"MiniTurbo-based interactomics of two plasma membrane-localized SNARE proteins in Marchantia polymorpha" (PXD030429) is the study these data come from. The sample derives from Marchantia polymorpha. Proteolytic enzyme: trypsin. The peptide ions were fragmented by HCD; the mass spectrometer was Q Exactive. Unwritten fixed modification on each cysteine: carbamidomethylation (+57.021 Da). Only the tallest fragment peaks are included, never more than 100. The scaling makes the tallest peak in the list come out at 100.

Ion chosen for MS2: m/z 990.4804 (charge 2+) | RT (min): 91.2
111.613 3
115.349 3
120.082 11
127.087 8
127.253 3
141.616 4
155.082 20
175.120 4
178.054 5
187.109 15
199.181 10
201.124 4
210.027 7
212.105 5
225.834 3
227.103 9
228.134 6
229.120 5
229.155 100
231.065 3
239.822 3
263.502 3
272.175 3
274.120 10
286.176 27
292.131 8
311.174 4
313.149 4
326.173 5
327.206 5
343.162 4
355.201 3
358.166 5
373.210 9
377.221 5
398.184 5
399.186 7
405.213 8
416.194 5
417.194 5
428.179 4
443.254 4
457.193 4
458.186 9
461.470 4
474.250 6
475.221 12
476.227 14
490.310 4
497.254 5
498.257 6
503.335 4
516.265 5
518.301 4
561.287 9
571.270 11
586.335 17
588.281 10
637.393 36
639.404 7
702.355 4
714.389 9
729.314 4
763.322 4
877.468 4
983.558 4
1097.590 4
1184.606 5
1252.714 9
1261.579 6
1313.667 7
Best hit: GSFLLSNPNTDSSVSTSGPL (prob. 0.90)
Elemental formula: C84H134N22O33
Matched intensity: 38%
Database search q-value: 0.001
Peptide ends: one end was not made by the enzyme
Annotation: 120.082: immonium F, 229.155: y2, 274.120: b3-H2O, 286.176: y3, 292.131: b3, 313.149: PNT internal, 343.162: TSGP internal, 355.201: y4-H2O, 373.210: y4, 377.221: a4, 405.213: b4, 428.179: PNTD internal, 474.250: y5, 518.301: b5, 561.287: y6, 702.355: b7-NH3, 1261.579: y13